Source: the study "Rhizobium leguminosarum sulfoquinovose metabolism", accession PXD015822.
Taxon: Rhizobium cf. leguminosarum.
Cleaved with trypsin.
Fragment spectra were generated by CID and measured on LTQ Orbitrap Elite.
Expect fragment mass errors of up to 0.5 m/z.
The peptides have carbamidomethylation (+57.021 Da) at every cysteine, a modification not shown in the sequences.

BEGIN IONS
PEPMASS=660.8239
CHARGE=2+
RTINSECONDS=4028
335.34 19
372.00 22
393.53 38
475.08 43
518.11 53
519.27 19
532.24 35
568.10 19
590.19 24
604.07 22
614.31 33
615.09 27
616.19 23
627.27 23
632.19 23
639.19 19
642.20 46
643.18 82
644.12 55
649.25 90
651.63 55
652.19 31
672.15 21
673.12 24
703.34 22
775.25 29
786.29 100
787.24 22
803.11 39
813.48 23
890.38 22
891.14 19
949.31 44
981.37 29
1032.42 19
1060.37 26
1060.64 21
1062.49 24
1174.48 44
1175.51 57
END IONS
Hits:
* [Gln->pyro-Glu]-QFIYHMSGLNK (very strong, 99%)
Mods: cyclisation to pyroglutamate on the N-terminus; Calculated mass: 1319.6332 Da; Precursor error: +0.0 ppm; Share of listed intensity explained: 56%; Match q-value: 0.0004; Measured neutral mass: 1319.633 Da; Order not shown by the fragments: Q1-F2, G8-L9
Explained peaks:
- 372.00: b3
- 393.53: y7(2+)
- 475.08: y8(2+)
- 518.11: y5
- 519.27: y5 M+1
- 532.24: y9(2+)
- 632.19: y6-NH3
- 649.25: y6
- 651.63: precursor-H2O(2+)
- 672.15: b5
- 775.25: a6
- 786.29: y7
- 787.24: y7 M+1
- 803.11: b6
- 890.38: b7
- 949.31: y8
- 1032.42: a9
- 1060.37: b9
- 1062.49: y9
- 1174.48: b10